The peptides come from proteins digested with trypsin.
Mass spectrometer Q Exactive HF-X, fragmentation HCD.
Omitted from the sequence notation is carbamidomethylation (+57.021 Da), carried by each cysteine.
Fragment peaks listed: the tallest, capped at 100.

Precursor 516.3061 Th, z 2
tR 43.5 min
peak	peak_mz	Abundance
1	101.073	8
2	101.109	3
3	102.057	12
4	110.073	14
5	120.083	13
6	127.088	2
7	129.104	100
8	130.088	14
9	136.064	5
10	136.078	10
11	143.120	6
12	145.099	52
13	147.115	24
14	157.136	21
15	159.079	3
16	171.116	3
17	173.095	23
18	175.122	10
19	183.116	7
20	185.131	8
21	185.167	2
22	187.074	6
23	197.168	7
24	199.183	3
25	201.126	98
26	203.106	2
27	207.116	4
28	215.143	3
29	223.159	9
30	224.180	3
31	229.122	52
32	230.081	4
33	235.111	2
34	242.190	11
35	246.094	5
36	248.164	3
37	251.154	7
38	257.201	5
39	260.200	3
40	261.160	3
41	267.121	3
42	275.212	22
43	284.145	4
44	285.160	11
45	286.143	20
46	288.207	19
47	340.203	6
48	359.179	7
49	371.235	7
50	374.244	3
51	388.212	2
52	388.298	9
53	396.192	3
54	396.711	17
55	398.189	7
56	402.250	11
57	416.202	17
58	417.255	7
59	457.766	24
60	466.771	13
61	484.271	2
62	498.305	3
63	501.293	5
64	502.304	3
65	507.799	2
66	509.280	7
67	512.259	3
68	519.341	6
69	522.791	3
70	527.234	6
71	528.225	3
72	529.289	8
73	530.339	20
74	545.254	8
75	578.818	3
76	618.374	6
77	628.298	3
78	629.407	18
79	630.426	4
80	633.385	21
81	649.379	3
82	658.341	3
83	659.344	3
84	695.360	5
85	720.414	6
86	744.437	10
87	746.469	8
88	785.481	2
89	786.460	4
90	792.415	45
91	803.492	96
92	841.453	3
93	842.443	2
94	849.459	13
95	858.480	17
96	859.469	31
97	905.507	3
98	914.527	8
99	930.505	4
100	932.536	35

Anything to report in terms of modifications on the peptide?
Modifications to report: none.

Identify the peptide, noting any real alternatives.
VEGINMIKK
Confidence in the match: confident

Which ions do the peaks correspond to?
101.109 -> imm. K; 102.057 -> imm. E; 129.104 -> y1-H2O; 130.088 -> y1-NH3; 147.115 -> y1; 201.126 -> a2; 229.122 -> b2; 257.201 -> y2-H2O; 275.212 -> y2; 285.160 -> internal GIN; 286.143 -> b3; 359.179 -> internal INM; 388.298 -> y3; 402.250 -> y7²⁺; 416.202 -> internal GINM; 457.766 -> y8-H2O²⁺; 466.771 -> y8²⁺; 507.799 -> precursor-NH3²⁺; 519.341 -> y4; 633.385 -> y5; 746.469 -> y6; 786.460 -> y7-NH3; 803.492 -> y7; 914.527 -> y8-H2O; 932.536 -> y8

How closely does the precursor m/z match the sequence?
The calculated m/z equals 516.2995; accordingly, the error equals +12.7 ppm.

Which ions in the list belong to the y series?
y1, y2, y3, y4, y5, y6, y7 and y8.

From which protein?
Large ribosomal subunit protein uL24 (rplX, A0A1D2JVC5, Brochothrix thermosphacta), residues 35 to 43.